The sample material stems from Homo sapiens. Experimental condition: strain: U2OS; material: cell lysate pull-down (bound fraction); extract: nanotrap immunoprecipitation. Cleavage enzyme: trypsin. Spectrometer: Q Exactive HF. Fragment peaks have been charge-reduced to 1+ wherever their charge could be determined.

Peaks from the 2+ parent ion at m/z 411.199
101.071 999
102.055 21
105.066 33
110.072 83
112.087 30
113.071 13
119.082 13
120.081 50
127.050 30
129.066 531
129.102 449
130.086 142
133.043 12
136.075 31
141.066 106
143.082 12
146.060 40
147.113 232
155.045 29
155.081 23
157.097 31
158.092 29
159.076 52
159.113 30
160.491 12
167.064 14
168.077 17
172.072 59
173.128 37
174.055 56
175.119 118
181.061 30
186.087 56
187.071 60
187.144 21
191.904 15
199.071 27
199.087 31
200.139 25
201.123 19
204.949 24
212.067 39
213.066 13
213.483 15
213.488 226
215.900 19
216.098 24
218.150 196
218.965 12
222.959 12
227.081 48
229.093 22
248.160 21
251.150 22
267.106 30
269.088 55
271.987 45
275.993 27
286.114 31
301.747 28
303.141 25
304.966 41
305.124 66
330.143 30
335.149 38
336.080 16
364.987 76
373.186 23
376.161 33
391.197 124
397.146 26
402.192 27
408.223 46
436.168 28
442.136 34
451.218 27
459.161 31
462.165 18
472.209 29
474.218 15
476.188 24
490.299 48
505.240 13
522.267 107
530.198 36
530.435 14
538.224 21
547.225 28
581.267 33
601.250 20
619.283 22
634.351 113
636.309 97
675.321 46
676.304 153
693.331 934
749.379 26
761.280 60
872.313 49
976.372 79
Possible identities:
1. QGNAIM(diox)R: very likely
Elemental formula: C31H56N12O12S | Share of listed intensity explained: 36% | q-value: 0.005 | Protein match: Nuclear pore complex protein Nup107 (NUP107, P57740) | Protein positions: 691-697
Fragment matches: a1+ 101.071 | imm. R-NH3 112.087 | a2+ 158.092 | b2-H2O+ 168.077 | y1+ 175.119 | b2+ 186.087 | prec-H2O++ 402.192 | y4-NH3+ 505.240 | y4+ 522.267 | y5-NH3+ 619.283 | y5+ 636.309 | y6-NH3+ 676.304 | y6+ 693.331